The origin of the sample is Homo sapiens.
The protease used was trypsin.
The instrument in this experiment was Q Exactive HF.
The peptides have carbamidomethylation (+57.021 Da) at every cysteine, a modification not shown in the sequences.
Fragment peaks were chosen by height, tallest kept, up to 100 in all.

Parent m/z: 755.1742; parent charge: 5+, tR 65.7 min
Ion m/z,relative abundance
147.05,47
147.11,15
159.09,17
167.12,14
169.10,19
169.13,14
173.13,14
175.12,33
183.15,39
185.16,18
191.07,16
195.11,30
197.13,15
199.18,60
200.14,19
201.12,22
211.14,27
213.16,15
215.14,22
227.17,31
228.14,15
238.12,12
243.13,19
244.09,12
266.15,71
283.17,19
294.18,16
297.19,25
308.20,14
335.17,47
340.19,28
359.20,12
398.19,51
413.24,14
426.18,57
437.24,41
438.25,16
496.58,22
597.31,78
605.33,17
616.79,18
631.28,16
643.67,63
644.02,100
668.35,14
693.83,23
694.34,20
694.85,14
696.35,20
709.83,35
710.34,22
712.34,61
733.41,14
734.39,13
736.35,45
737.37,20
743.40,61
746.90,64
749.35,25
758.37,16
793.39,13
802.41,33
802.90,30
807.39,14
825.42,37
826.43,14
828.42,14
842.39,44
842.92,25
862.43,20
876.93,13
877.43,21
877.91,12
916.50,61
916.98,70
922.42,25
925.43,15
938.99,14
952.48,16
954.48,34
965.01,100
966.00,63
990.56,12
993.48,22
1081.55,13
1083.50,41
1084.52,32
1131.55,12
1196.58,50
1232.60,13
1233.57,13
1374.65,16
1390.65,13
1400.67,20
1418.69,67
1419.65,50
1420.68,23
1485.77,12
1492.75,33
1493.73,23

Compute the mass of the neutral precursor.
3770.835 Da, the result of (m/z minus 1.00728) times 5.

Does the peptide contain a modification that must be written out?
No, none.

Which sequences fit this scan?
- LIDALESHHDTWPPACPPLEPAKLEEIDGFFAR (99%)

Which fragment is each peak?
[(965.01, "y17^2"), (597.31, "y5"), (266.15, "internal-PPA"), (1418.69, "b12"), (746.90, "y13^2"), (643.67, "y17^3"), (916.50, "y16^2"), (712.34, "y6"), (199.18, "a2"), (426.18, "internal-PPAC"), (1196.58, "y10"), (842.39, "b15^2"), (1083.50, "y9"), (437.24, "internal-PPLE"), (825.42, "y7"), (709.83, "b12^2"), (954.48, "y8"), (1492.75, "y13"), (802.41, "y14-H2O^2"), (175.12, "y1"), (227.17, "b2"), (802.90, "y14-NH3^2"), (340.19, "internal-PLE"), (749.35, "b13-H2O^2"), (922.42, "b16^2"), (297.19, "internal-PAK"), (1400.67, "b12-H2O"), (694.34, "y6-H2O"), (616.79, "b11^2"), (605.33, "internal-PPLEPA"), (159.09, "immonium W"), (758.37, "b13^2"), (308.20, "internal-PPL"), (413.24, "b4"), (1232.60, "b11"), (1131.55, "b10")]